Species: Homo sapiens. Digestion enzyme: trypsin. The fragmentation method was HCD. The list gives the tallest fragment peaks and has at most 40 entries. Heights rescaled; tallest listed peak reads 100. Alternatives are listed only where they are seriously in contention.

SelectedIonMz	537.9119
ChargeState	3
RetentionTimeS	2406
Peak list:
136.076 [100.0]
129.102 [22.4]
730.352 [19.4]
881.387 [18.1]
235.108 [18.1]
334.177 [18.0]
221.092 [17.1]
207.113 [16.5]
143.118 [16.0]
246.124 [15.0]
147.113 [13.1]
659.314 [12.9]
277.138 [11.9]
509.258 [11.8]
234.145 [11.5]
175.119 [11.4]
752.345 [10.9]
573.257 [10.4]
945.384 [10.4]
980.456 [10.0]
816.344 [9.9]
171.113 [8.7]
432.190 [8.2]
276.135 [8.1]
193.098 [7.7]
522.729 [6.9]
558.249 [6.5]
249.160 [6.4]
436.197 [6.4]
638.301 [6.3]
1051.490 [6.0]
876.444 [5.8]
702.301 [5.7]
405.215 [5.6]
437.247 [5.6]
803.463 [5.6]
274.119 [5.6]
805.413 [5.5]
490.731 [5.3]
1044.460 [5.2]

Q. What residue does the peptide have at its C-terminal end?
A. That is arginine (R).

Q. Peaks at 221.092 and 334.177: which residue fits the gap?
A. With a residue mass of 113.084, leucine or isoleucine (L/I) matches the gap of 113.085.

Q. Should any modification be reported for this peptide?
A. Yes. To be listed: oxidation on M11.

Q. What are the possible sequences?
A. YGIYAVENEHM[Oxidation]NR, 0.99

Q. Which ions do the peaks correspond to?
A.
136.076 → immonium Y
881.387 → y7-CH4SO
235.108 → int(YA)
334.177 → b3
221.092 → b2
207.113 → int(YA-CO)
143.118 → int(GI-CO)
509.258 → y4-CH4SO
175.119 → y1
752.345 → y6-CH4SO
573.257 → y4
945.384 → y7
980.456 → y8-CH4SO
816.344 → y6
171.113 → int(GI)
193.098 → a2
522.729 → y8++
558.249 → y9++
436.197 → y3
638.301 → y5-CH4SO
1051.490 → y9-CH4SO
702.301 → y5
405.215 → int(GIYA)
490.731 → y8-CH4SO++
1044.460 → y8

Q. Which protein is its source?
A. Vesicle transport through interaction with t-SNAREs homolog 1B (VTI1B, Q9UEU0), residues 112 to 124.

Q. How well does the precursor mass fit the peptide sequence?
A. The calculated value is m/z 537.9122, and the resulting error is -0.5 ppm.

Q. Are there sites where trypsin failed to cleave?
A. No, none.

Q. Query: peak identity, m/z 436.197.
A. m/z 436.197 = y3; the last 3 residues (MNR), charge 1+.